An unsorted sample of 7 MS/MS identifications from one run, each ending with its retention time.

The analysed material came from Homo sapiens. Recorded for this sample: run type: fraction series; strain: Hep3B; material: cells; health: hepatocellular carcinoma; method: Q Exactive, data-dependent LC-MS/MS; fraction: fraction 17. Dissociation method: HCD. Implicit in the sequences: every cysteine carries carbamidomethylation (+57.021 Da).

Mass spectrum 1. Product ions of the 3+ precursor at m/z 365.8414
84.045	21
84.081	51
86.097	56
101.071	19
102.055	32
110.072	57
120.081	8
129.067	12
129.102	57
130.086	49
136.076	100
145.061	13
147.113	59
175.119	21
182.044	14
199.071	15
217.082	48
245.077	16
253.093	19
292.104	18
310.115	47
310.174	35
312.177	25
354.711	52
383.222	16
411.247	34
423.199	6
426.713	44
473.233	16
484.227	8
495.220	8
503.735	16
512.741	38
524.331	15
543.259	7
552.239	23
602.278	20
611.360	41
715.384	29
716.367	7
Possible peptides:
1. AGDHIEYYK [secure]
Labelled peaks: 84.045: imm E-H2O | 84.081: imm K-NH3 | 86.097: imm L/I | 101.071: a2 | 102.055: imm E | 110.072: imm H | 129.067: b2 | 129.102: y1-H2O | 130.086: y1-NH3 | 136.076: imm Y | 147.113: y1 | 253.093: DH internal | 310.115: GDH internal | 310.174: y2 | 423.199: GDHI internal | 426.713: y6++ | 473.233: y3 | 484.227: y7++ | 495.220: DHIE internal | 503.735: y8-H2O++ | 512.741: y8++ | 602.278: y4
Recorded at 14.9 min

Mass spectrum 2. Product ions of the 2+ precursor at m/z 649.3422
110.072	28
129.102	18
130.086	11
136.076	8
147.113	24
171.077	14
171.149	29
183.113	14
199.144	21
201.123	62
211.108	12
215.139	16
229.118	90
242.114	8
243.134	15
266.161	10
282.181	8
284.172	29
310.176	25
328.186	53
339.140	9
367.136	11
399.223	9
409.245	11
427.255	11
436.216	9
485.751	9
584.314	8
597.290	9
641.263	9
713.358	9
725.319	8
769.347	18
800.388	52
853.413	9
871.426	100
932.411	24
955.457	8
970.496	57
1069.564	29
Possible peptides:
1. EVVVASENSVHK [secure]
Labelled peaks: 110.072: imm H | 129.102: y1-H2O | 130.086: y1-NH3 | 147.113: y1 | 171.149: VV-CO internal | 199.144: VV internal | 201.123: a2 | 211.108: b2-H2O | 229.118: b2 | 266.161: y2-H2O | 284.172: y2 | 310.176: b3-H2O | 328.186: b3 | 409.245: b4-H2O | 427.255: b4 | 436.216: y8++ | 485.751: y9++ | 584.314: y5 | 713.358: y6 | 800.388: y7 | 853.413: y8-H2O | 871.426: y8 | 970.496: y9 | 1069.564: y10
Recorded at 13.7 min

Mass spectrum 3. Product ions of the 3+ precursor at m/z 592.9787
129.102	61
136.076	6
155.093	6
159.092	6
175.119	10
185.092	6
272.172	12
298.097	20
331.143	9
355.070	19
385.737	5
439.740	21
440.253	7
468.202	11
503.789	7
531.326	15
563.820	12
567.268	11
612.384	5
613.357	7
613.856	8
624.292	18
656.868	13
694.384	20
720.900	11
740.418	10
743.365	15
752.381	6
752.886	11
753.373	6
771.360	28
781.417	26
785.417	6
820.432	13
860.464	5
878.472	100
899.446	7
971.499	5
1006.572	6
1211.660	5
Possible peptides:
1. HCGLVGFKPSYGLVSR [secure]
Labelled peaks: 136.076: imm Y | 175.119: y1 | 185.092: PS internal | 298.097: b2 | 331.143: CGL internal | 439.740: y8++ | 468.202: b4 | 503.789: y9++ | 531.326: y5 | 567.268: b5 | 624.292: b6 | 694.384: y6 | 740.418: y14++ | 743.365: a7 | 771.360: b7 | 781.417: y7 | 820.432: y15++ | 860.464: y8-H2O | 878.472: y8 | 899.446: b8 | 1006.572: y9
Recorded at 28.7 min

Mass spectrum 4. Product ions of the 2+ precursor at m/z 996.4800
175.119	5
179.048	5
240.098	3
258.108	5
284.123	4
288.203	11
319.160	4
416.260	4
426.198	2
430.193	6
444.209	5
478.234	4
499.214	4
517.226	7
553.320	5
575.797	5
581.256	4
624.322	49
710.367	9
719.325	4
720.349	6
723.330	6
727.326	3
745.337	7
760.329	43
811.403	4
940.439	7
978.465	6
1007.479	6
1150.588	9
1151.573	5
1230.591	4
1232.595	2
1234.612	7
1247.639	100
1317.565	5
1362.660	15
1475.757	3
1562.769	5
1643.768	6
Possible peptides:
1. ATEQSLDPPIEEEHQLR [probable]
Labelled peaks: 175.119: y1 | 240.098: EQ-H2O internal | 258.108: EQ internal | 284.123: b3-H2O | 288.203: y2 | 416.260: y3 | 430.193: b4 | 444.209: QSLD internal | 499.214: b5-H2O | 517.226: b5 | 553.320: y4 | 575.797: y9++ | 624.322: y10++ | 727.326: b7-H2O | 745.337: b7 | 811.403: y6 | 940.439: y7 | 1150.588: y9 | 1247.639: y10 | 1362.660: y11 | 1475.757: y12 | 1562.769: y13
Recorded at 24.7 min

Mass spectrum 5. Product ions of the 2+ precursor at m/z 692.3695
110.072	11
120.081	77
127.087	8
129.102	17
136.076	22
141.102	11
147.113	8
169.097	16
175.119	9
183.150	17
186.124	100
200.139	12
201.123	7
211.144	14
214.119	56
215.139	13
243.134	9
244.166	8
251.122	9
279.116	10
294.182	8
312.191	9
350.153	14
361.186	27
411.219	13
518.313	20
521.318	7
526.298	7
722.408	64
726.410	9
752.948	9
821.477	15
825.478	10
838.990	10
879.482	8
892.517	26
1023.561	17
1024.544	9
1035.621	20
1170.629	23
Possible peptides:
1. NVFMAVPTIYTK [secure]
Labelled peaks: 120.081: imm F | 129.102: y1-H2O | 136.076: imm Y | 147.113: y1 | 186.124: a2 | 214.119: b2 | 215.139: TI internal | 251.122: FM-CO internal | 279.116: FM internal | 294.182: PTI-H2O internal | 312.191: PTI internal | 350.153: FMA internal | 361.186: b3 | 411.219: y3 | 722.408: y6 | 821.477: y7 | 892.517: y8 | 1023.561: y9 | 1170.629: y10
Recorded at 38.8 min

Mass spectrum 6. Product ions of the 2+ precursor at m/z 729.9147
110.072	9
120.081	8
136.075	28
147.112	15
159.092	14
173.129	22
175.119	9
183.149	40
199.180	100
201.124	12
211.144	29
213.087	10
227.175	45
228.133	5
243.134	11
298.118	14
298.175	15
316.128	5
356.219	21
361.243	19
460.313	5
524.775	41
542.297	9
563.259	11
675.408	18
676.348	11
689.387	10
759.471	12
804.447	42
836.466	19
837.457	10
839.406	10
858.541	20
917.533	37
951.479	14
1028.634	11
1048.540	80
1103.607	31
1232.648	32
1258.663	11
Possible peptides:
1. LIEWLENTVTLK [secure]
Labelled peaks: 147.112: y1 | 159.092: imm W | 173.129: TV-CO internal | 199.180: a2 | 201.124: TV internal | 227.175: b2 | 243.134: IE internal | 298.118: EW-H2O internal | 316.128: EW internal | 356.219: b3 | 361.243: y3 | 460.313: y4 | 542.297: b4 | 675.408: y6 | 804.447: y7 | 917.533: y8 | 1103.607: y9 | 1232.648: y10
Recorded at 45.1 min

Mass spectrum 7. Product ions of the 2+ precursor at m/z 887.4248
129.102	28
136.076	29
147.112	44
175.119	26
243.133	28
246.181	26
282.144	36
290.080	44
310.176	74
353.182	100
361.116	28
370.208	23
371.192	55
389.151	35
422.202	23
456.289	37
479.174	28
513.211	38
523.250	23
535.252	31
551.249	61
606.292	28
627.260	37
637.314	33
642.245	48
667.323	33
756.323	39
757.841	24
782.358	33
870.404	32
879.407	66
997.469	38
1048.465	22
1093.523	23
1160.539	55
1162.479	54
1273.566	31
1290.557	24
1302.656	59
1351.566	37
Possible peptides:
1. IEQLQNHEN(+0.98)EDIYK [probable]
Labelled peaks: 129.102: y1-H2O | 136.076: imm Y | 147.112: y1 | 243.133: b2 | 310.176: y2 | 353.182: b3-H2O | 370.208: QLQ internal | 371.192: b3 | 667.323: y5 | 757.841: y12-NH3++ | 782.358: y6 | 1048.465: y8 | 1290.557: y10 | 1351.566: b11
Recorded at 20.2 min